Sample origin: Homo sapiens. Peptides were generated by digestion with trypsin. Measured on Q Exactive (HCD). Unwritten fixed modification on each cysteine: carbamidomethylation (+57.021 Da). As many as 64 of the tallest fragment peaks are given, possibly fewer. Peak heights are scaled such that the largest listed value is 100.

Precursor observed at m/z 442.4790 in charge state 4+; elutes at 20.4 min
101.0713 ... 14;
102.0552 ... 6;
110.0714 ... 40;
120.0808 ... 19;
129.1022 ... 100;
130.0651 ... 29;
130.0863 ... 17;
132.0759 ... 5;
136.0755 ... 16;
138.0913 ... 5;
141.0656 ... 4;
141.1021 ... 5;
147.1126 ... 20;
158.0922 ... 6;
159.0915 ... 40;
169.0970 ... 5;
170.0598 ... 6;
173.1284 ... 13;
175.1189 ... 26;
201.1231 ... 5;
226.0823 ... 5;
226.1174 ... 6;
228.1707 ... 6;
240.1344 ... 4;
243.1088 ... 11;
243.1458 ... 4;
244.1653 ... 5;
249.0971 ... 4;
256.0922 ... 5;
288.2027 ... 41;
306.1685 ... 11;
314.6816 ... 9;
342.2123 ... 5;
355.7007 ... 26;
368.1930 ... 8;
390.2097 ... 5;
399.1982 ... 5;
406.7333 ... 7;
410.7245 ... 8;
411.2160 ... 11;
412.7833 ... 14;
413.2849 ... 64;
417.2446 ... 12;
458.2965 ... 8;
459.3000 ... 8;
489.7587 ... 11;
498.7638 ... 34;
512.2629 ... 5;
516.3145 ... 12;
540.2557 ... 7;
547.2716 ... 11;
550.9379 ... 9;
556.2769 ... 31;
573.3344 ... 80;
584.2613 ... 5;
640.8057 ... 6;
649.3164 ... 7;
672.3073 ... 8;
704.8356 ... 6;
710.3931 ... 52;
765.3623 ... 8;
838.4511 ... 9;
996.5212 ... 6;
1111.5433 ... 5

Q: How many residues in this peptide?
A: Number of residues: 15.

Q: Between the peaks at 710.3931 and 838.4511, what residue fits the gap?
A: The residue mass of glutamine (Q) is 128.0586, which matches the gap of 128.0580.

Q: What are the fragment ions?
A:
  175.1189 y1 +R
  288.2027 y2 +L
  417.2446 y3 +E
  516.3145 y4 +V
  573.3344 y5 +G
  710.3931 y6 +H
  355.7007 y6(2+)
  838.4511 y7 +Q
  996.5212 y9 +GT
  498.7638 y9(2+)
  1111.5433 y10 +D
  556.2769 y10(2+)
  649.3164 y11(2+) +W
  228.1707 b2 +VK
  342.2123 b3 +N
  158.0922 y1-NH3
  410.7245 y7-H2O(2+)
  411.2160 y7-NH3(2+)
  489.7587 y9-H2O(2+)
  547.2716 y10-H2O(2+)
  640.8057 y11-NH3(2+)
  704.8356 y12-NH3(2+)
  243.1088 internal NQ
  243.1458 internal KN
  101.0713 Imm-Q
  102.0552 Imm-E
  110.0714 Imm-H
  159.0915 Imm-W

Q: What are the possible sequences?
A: VKNQWDGTQHGVELR
Match probability: 0.99

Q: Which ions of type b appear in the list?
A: b2 and b3.

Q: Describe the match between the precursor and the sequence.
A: Theoretical m/z = 442.4788, thus error = +0.5 ppm.